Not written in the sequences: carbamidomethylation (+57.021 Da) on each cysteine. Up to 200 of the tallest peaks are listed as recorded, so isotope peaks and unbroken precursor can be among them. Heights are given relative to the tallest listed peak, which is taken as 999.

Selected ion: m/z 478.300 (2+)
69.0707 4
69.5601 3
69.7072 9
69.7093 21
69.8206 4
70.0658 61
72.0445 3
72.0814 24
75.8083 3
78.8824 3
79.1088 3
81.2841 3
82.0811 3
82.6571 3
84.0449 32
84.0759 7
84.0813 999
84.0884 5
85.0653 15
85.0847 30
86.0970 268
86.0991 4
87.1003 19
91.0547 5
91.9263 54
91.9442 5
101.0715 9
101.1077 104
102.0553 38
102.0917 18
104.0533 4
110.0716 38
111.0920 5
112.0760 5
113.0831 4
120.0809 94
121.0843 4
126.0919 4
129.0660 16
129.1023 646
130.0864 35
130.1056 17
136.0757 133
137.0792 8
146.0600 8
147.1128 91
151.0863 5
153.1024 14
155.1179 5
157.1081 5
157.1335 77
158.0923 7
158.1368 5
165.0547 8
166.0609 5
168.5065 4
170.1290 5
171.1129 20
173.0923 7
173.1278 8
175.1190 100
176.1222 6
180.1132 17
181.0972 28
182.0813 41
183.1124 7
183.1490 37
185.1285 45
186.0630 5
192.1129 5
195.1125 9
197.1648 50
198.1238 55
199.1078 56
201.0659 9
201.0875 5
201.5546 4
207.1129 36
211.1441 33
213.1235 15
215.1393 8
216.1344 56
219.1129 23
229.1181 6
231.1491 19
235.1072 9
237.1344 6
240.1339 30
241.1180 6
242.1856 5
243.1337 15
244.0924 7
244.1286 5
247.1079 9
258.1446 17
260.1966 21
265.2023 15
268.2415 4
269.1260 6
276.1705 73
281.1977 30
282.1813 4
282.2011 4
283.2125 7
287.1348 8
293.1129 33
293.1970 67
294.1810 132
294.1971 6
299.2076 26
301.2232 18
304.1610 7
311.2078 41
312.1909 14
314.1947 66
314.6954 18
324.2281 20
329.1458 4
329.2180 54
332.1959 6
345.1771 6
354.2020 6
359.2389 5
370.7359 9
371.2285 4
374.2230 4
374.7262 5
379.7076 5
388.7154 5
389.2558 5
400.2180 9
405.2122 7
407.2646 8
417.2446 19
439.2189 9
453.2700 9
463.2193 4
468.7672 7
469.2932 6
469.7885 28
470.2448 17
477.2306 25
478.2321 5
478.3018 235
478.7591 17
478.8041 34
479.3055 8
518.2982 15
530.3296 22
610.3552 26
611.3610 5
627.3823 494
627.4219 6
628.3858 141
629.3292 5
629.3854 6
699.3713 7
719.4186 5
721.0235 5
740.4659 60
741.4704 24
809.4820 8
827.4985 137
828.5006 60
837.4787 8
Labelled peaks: 175.1190 = y1, 304.1610 = y2, 417.2446 = y3, 530.3296 = y4, 627.3823 = y5, 314.1947 = y5 2+, 740.4659 = y6, 370.7359 = y6 2+, 827.4985 = y7, 216.1344 = b2, 329.2180 = b3, 157.1081 = y1-H2O, 158.0923 = y1-NH3, 287.1348 = y2-NH3, 400.2180 = y3-NH3, 610.3552 = y5-NH3, 809.4820 = y7-H2O, 198.1238 = b2-H2O, 199.1078 = b2-NH3, 311.2078 = b3-H2O, 312.1909 = b3-NH3, 101.1077 = a1, 301.2232 = a3, 469.2932 = precursor-H2O 2+, 469.7885 = precursor-NH3 2+, 478.3018 = precursor 2+, 324.2281 = int IPI, 453.2700 = int PIIE, 70.0658 = imm. P, 84.0449 = imm. E-H2O, 84.0813 = imm. K-NH3, 86.0970 = imm. L/I, 102.0553 = imm. E, 85.0847 = imm. K-NH3 M+1, 87.1003 = imm. L/I M+1, 176.1222 = y1 M+1, 314.6954 = y5 2+ M+1, 478.8041 = precursor 2+ M+1, 479.3055 = precursor 2+ M+2, 611.3610 = y5-NH3 M+1, 628.3858 = y5 M+1, 629.3854 = y5 M+2, 741.4704 = y6 M+1, 828.5006 = y7 M+1
Proposed peptides:
#1 KSIPIIER 0.99
Molecular formula: C43H78N12O12 | Share of listed intensity explained: 57% | Backbone bonds with an ion: 7 of 7 | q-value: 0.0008 | Protein: NADH dehydrogenase (Ubiquinone) 24 kDa subunit (Cthe_0428, A3DCI7) | Location: 93-100 | Organism: Acetivibrio thermocellus | Measured neutral mass: 954.585 Da | Residues whose order the peaks leave open: none
Apparently also in the isolation window: KELFKEY (2+), giving 182.0813 = y1, 258.1446 = b2, 371.2285 = b3, 439.2189 = y3, 518.2982 = b4, 699.3713 = y5

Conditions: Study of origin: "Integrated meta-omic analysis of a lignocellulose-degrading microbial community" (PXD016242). Sample details: organism: SEM1b microbial consortium (Ruminiclostridium thermocellum, Coprothermobacter proteolyticus, Methanothermobacter thermautotrophicus and others); material: cells from culture; medium: spruce cellulose medium; time: 13 h. The proteins underwent trypsin digestion. The peptide ions were fragmented by HCD; the mass spectrometer was Q Exactive.